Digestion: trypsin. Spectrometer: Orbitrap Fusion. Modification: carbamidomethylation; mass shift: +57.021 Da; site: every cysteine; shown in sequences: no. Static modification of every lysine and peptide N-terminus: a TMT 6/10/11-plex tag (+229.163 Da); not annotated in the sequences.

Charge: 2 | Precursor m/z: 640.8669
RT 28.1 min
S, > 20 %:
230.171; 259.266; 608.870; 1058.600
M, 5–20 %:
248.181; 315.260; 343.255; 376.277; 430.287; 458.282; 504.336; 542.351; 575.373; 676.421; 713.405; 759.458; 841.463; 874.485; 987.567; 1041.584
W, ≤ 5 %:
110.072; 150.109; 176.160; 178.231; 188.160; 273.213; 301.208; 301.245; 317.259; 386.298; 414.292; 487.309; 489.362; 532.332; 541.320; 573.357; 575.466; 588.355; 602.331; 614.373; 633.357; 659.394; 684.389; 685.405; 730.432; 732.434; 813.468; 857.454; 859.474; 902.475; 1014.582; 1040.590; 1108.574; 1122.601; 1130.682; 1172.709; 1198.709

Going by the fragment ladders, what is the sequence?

Precursor record: m/z 640.8669 | charge 2+ | neutral mass 1279.719 Da.

y ions, from the C-terminus, starting at water plus a proton (19.018):
y1 376.277: +357.259 = K(+229.16)
y2 504.336: +128.059 = Q
y3 575.373: +71.037 = A
y4 676.421: +101.048 = T
Remaining mass between the last y ion and MH+: 604.31 = a gap (residues unknown)

b-ion ladder, read starting at the N-terminus, from a single proton (1.007):
b1 343.255: +342.248 = L/I with the terminal +229.16
b2 458.282: +115.027 = D

The complement of y 676.421 lies 147.03 from b 458.282: M(+15.99)

The sequence assigned to this spectrum is IDM[+15.9949]TAQK, and its computed mass is 1279.721 Da. Note that the steps do not separate L from I.

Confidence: 99%
What each peak is:
* 376.28 = y1
* 504.34 = y2
* 575.37 = y3
* 676.42 = y4
* 343.26 = b1
* 458.28 = b2
* 487.31 = y2-NH3
* 659.39 = y4-NH3
* 759.46 = y5-CH4SO
* 874.49 = y6-CH4SO
* 541.32 = b3-CH4SO
* 713.41 = b5-CH4SO
* 841.46 = b6-CH4SO
* 315.26 = a1
* 430.29 = a2
* 608.87 = p-CH4SO²⁺
* 230.17 = intact tag